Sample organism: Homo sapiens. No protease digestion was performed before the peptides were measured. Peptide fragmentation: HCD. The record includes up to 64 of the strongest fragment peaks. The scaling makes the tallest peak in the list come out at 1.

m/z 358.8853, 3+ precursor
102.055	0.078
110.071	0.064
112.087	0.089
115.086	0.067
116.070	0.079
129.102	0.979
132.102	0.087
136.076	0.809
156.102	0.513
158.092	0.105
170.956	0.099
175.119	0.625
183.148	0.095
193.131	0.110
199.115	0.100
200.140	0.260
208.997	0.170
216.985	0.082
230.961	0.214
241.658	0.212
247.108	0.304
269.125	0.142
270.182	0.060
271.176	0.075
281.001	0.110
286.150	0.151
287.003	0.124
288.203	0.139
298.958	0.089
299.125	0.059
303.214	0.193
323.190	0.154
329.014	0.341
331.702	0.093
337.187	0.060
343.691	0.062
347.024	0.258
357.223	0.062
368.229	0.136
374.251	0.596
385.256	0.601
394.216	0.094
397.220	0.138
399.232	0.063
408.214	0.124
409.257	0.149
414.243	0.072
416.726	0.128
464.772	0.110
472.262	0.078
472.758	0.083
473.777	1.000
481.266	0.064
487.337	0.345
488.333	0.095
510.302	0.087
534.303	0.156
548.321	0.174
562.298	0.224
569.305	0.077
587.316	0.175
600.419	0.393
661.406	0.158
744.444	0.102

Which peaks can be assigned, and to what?
E immonium at 102.055, R-NH3 immonium at 112.087, Y immonium at 136.076, y1-NH3 at 158.092, y1 at 175.119, y3^2 at 193.131, b3-NH3^2 at 199.115, y2-NH3 at 271.176, y2 at 288.203, b5-NH3^2 at 337.187, y3-NH3 at 368.229, y3 at 385.256, b3-NH3 at 397.220, int ERL at 399.232, y6^2 at 409.257, b3 at 414.243, y7-H2O^2 at 464.772, y7^2 at 473.777, b4-NH3 at 510.302, y4 at 548.321, int ERLY at 562.298, y5 at 661.406

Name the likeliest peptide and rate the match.
KERLYPLR
ID confidence: 99%

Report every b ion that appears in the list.
b3.

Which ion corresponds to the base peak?
That's y7^2 at m/z 473.777, in other words the last 7 residues (ERLYPLR), charge 2+.